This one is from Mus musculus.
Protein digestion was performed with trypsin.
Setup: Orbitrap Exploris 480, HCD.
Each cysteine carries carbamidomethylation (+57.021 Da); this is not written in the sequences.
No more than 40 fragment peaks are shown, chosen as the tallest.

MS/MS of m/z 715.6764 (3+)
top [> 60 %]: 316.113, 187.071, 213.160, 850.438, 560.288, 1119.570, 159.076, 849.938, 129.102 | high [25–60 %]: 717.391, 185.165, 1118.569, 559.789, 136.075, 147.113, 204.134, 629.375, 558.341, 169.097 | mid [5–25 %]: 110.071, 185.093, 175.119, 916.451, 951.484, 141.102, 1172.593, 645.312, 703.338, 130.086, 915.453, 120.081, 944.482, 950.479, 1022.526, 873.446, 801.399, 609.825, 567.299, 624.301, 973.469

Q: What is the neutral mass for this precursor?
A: Mass (neutral) 2144.007 Da, computed as (m/z − 1.00728) × 3.

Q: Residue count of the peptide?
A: It contains 19 residues.

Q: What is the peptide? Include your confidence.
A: DAEMPATEKDLAEDAPWKK
Match probability: 99%
Could also be: n/a

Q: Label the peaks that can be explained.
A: 147.11 [y1], 558.34 [y4], 629.38 [y5], 873.45 [y7], 944.48 [y8], 1172.59 [y10], 849.94 [y15++], 915.45 [y16++], 187.07 [b2], 316.11 [b3], 129.10 [y1-H2O], 130.09 [y1-NH3], 159.08 [a2], 850.44 [y15++ 13C]

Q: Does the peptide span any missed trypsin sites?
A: The chain stayed uncut after K9 and K18, which makes 2.

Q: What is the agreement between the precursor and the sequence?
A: With a calculated m/z of 715.6771, the error comes to -1.0 ppm.

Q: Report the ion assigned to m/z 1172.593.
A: The ion y10 gives the peak at m/z 1172.593; it corresponds to the last 10 residues (DLAEDAPWKK), charge 1+.

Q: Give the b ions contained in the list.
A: b2 and b3.